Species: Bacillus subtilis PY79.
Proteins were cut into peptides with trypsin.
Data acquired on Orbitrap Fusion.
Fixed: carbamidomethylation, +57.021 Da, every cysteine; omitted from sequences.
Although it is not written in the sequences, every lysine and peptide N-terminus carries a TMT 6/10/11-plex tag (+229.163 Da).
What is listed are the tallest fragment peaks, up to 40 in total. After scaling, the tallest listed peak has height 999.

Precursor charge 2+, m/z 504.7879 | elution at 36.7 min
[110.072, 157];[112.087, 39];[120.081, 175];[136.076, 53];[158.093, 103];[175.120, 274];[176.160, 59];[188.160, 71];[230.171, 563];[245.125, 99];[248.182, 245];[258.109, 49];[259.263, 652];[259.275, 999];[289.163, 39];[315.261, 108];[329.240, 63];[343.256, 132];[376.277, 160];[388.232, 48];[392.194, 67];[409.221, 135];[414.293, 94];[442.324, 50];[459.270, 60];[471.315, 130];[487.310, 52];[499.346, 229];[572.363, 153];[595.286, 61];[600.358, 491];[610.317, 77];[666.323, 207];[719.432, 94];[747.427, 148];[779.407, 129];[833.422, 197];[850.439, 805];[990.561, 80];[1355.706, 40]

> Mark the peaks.
175.120 y1 +R
409.221 y3 +FS
595.286 y5 +GE
666.323 y6 +A
343.256 b1 +L
414.293 b2 +A
471.315 b3 +G
600.358 b4 +E
747.427 b5 +F
158.093 y1-NH3
245.125 y2-NH3
392.194 y3-NH3
315.261 a1
572.363 a4
719.432 a5
258.109 int AGE
112.087 imm R-NH3
120.081 imm F
230.171 cleaved tag

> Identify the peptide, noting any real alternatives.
{"LAGEFSR": "99%"}

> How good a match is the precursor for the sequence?
The theoretical value, m/z 504.7874, yields a relative error of +1.0 ppm.

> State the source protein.
tRNA hydroxylation protein P2 (trhP2, O32035), residues 38 to 44.